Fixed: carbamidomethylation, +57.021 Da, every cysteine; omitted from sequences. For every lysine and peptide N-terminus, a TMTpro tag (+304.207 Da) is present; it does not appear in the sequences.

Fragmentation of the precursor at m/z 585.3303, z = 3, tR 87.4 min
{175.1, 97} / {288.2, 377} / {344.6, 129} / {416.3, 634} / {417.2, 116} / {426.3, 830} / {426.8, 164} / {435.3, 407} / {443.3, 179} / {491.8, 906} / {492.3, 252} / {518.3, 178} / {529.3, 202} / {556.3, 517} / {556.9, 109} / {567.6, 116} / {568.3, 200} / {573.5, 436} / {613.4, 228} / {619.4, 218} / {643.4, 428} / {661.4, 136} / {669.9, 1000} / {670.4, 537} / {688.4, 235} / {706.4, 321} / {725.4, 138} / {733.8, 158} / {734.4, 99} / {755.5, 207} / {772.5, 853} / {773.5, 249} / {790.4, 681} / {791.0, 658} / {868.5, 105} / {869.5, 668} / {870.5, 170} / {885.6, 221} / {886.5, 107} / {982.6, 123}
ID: NVTSYLENLQIR (firm, 99%)
Calculated mass: 1752.9695 Da | Intensity explained: 69% | Bonds covered: 10 of 11 | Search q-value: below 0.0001 | Source protein: Chorismate synthase (aroC, A0A291Q388) | Protein's organism: Streptomyces formicae | Order not fixed by the main ion series: N1-V2
Annotated peaks: 175.1 = y1 | 288.2 = y2 | 416.3 = y3 | 417.2 = y3 M+1 | 443.3 = y7 2+ | 491.8 = b6 2+ | 518.3 = b2 | 529.3 = y4 | 556.3 = b7 2+ | 568.3 = y9 2+ | 613.4 = b8 2+ | 619.4 = b3 | 643.4 = y5 | 669.9 = b9 2+ | 688.4 = b4-H2O | 706.4 = b4 | 733.8 = b10 2+ | 755.5 = y6-NH3 | 772.5 = y6 | 773.5 = y6 M+1 | 790.4 = b11 2+ | 869.5 = b5 | 870.5 = b5 M+1 | 885.6 = y7 | 886.5 = y7 M+1 | 982.6 = b6

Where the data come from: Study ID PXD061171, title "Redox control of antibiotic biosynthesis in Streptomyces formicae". The sample analysed here came from Streptomyces formicae. The sample: material: whole-cell biomass; medium: SFM agar; time: 5 days growth. The protein sample was treated with trypsin for digestion. The instrument in this experiment was Orbitrap Eclipse; ions were fragmented by CID. Fragment tolerance: 0.5 m/z.